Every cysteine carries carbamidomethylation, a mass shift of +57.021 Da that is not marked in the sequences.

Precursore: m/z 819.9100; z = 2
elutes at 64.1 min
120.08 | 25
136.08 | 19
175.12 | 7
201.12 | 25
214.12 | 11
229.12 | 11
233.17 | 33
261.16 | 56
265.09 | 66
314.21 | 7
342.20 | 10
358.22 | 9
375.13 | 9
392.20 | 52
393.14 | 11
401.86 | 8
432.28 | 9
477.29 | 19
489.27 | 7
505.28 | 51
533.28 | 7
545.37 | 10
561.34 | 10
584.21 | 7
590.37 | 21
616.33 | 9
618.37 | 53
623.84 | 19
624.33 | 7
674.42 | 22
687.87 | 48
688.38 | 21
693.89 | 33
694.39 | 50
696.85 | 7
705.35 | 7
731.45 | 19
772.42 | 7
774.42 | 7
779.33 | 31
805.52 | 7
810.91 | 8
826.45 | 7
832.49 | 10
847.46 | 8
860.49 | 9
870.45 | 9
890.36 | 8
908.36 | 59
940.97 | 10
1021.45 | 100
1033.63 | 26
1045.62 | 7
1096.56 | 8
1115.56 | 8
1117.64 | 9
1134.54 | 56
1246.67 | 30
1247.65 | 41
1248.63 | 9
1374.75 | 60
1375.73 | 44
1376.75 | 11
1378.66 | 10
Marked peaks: y2+ +MD (265.09), y3+ +Q (393.14), y6+ +KEE (779.33), y7+ +E (908.36), y8+ +L (1021.45), y9+ +L (1134.54), y11+ +ML (1378.66), b2+ +LF (261.16), b3+ +M (392.20), b4+ +L (505.28), b5+ +L (618.37), b6+ +L (731.45), b7+ +E (860.49), b9+ +KE (1117.64), b10+ +E (1246.67), b10++ (623.84), b11+ +Q (1374.75), b11++ (687.87), y3-H2O+ (375.13), y7-H2O+ (890.36), a2+ (233.17), a4+ (477.29), a5+ (590.37), precursor-H2O++ (810.91), internal-MLL (358.22), imm F (120.08)
Proposed sequence: LFMLLLEKEEQMD
Assignment confidence: secure, 99%
Mods: none; Chemical formula: C73H119N15O23S2; Monoisotopic mass: 1637.8045 Da; Error: +0.6 ppm; Explained intensity: 62%; Backbone bonds with an ion: 9 of 12; Residues whose order the peaks leave open: L1-F2, K8-E9, M12-D13

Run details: Sample organism: Homo sapiens. Acquired with HCD fragmentation.